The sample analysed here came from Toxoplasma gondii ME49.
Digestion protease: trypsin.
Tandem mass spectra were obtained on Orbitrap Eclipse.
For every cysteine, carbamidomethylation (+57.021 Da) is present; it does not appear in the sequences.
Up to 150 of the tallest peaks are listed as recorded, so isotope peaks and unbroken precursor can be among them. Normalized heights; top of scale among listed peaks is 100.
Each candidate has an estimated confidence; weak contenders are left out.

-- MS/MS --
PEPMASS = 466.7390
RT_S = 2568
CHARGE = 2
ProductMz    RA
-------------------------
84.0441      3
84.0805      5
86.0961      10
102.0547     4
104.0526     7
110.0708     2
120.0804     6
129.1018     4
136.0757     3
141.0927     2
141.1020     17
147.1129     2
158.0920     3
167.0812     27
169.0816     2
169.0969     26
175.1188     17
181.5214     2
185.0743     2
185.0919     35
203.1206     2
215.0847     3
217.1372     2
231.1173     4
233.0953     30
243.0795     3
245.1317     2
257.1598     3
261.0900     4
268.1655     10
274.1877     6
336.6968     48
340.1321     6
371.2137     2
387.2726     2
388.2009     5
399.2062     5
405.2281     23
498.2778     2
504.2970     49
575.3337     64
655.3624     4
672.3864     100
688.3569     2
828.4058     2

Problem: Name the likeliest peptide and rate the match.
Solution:
1. EMPAVMVR (confident)

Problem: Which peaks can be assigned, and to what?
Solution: 84.0441 Imm-E-H2O, 102.0547 a1+, 104.0526 Imm-M, 141.1020 int PA-CO, 158.0920 y1-NH3+, 169.0969 int PA, 175.1188 y1+, 203.1206 int VM-CO, 231.1173 int VM, 233.0953 a2+, 243.0795 b2-H2O+, 257.1598 y2-NH3+, 261.0900 b2+, 268.1655 int PAV, 274.1877 y2+, 336.6968 y6++, 340.1321 b3-H2O+, 388.2009 y3-NH3+, 399.2062 int MPAV, 405.2281 y3+, 498.2778 int PAVMV, 504.2970 y4+, 575.3337 y5+, 655.3624 y6-NH3+, 672.3864 y6+

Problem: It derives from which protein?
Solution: Alveolin domain containing intermediate filament IMC6 (IMC6, S8F8Q1), residues 309 to 316.

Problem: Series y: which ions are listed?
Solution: y1, y2, y3, y4, y5 and y6.